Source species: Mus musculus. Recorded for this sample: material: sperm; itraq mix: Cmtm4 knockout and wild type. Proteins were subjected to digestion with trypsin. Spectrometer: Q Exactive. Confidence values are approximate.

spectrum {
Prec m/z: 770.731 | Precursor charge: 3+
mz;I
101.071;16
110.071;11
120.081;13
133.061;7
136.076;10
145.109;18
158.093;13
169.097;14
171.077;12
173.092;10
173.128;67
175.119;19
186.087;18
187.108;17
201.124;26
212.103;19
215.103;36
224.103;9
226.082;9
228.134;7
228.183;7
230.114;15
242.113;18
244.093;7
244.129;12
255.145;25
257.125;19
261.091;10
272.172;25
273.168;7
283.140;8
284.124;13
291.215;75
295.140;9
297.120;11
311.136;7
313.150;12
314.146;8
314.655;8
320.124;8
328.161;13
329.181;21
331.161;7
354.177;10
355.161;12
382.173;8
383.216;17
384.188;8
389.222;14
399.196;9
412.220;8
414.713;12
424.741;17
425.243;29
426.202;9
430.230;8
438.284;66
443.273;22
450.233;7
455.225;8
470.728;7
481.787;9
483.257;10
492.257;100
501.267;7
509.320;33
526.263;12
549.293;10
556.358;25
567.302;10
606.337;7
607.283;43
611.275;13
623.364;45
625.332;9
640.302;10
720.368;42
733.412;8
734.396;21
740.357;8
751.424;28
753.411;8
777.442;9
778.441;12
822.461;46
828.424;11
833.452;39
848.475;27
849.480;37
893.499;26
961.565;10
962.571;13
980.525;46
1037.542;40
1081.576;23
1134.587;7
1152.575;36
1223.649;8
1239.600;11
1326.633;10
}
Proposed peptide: TVQTAAANAASTAATSAAQNAFK[iTRAQ4plex] (99%)
PTMs: an iTRAQ 4-plex tag on K23; Monoisotopic mass: 2309.1733 Da; Backbone bonds with an ion: 15 of 22; Source protein: Secretory carrier-associated membrane protein 1 (Scamp1, Q8K021); Order taken from the database: T1-V2, A6-A9, A10-T12
Fragment annotation: 291.215: y(1), 438.284: y(2), 509.320: y(3), 623.364: y(4), 751.424: y(5), 822.461: y(6), 893.499: y(7), 980.525: y(8), 1081.576: y(9), 1223.649: y(11), 201.124: b(2), 329.181: b(3), 430.230: b(4), 501.267: b(5), 828.424: b(9), 606.337: y(4)-NH3, 734.396: y(5)-NH3, 412.220: b(4)-H2O, 483.257: b(5)-H2O, 625.332: b(7)-H2O, 740.357: b(8)-NH3, 173.128: a(2), 212.103: int AAS-H2O, 230.114: int AAS, 244.129: int TAA, 257.125: int AAN, 314.146: int AQN, 328.161: int AAAN, 331.161: int AAST, 101.071: immonium Q, 120.081: immonium F, 145.109: cleaved tag